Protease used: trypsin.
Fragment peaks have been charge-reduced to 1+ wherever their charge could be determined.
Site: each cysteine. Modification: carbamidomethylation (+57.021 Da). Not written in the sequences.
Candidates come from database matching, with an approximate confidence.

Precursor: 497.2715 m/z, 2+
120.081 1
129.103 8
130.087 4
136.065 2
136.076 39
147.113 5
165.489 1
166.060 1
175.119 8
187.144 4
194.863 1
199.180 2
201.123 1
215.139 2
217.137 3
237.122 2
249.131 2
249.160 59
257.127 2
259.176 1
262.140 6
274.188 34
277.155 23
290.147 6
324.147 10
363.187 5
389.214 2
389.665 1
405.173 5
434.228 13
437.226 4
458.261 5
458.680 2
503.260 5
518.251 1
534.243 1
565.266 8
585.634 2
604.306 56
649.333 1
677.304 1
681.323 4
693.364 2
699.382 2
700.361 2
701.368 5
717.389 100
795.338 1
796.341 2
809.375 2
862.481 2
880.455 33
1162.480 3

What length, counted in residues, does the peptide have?
8 residues in total.

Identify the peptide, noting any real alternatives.
LYITNDVR - almost certain, 99%

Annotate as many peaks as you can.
{"136.076": "immonium Y", "175.119": "y1+", "187.144": "IT-CO internal", "215.139": "IT internal", "249.160": "a2+", "274.188": "y2+", "277.155": "b2+", "389.214": "y3+", "503.260": "y4+", "604.306": "y5+", "699.382": "y6-H2O+", "700.361": "y6-NH3+", "717.389": "y6+", "880.455": "y7+"}

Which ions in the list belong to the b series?
b2.

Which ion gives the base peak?
At m/z 717.389 the ion is y6+, which denotes the last 6 residues (ITNDVR), charge 1+.

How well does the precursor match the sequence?
Theoretical m/z 497.2718; mass error -0.7 ppm.